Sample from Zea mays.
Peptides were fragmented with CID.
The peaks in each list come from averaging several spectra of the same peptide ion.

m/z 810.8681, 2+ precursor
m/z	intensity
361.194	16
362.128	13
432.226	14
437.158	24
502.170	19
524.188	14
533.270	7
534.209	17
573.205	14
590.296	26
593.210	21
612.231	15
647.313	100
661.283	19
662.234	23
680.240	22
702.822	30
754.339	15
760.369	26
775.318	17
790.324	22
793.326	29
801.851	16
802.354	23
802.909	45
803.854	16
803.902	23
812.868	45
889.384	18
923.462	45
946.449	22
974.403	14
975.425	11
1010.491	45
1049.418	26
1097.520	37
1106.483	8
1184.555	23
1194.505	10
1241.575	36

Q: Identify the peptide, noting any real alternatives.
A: DTYGSSSIYGGTAWR (confidence 99%)

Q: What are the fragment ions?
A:
361.194  y2
362.128  b3-H2O
432.226  y3
437.158  b4
524.188  b5
533.270  y4
590.296  y5
593.210  b6-H2O
647.313  y6
680.240  b7-H2O
702.822  y13^2
793.326  b8-H2O
801.851  precursor-H2O^2
802.354  precursor-NH3^2
923.462  y8
974.403  b9
1010.491  y9
1097.520  y10
1184.555  y11
1241.575  y12

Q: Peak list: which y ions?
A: y2, y3, y4, y5, y6, y8, y9, y10, y11, y12 and y13.

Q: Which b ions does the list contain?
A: b4, b5 and b9.

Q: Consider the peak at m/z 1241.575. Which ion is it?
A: Assignment for m/z 1241.575: y12, i.e. the last 12 residues (GSSSIYGGTAWR), charge 1+.

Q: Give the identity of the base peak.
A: m/z 647.313 is assigned as y6, that is, the last 6 residues (GGTAWR), charge 1+.